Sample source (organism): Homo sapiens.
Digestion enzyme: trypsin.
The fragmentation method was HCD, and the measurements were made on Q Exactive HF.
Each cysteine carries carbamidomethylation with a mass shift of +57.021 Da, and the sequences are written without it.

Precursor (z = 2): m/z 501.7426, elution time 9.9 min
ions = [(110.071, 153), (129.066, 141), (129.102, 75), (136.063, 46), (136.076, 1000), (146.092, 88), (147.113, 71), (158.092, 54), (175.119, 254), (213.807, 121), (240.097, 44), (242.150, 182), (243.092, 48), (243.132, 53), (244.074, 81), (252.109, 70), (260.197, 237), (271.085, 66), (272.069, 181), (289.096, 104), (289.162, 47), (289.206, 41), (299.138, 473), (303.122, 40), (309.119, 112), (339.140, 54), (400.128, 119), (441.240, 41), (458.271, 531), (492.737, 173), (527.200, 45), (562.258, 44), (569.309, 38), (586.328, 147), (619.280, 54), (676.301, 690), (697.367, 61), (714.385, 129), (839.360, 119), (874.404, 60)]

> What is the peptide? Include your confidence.
* QCQQPSVR: high, 99%

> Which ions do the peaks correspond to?
175.119,y1
458.271,y4
586.328,y5
714.385,y6
289.096,b2
158.092,y1-NH3
441.240,y4-NH3
569.309,y5-NH3
697.367,y6-NH3
271.085,b2-H2O
272.069,b2-NH3
400.128,b3-NH3
527.200,b4-H2O
492.737,prec-H2O++

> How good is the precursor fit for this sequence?
Theoretical m/z = 501.7429, thus error = -0.6 ppm.

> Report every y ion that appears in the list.
y1, y4, y5 and y6.

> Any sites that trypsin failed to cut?
Missed cleavages: none.

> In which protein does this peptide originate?
Isoform 5 of BCAS3 microtubule associated cell migration factor (BCAS3, Q9H6U6-7), residues 895 to 902.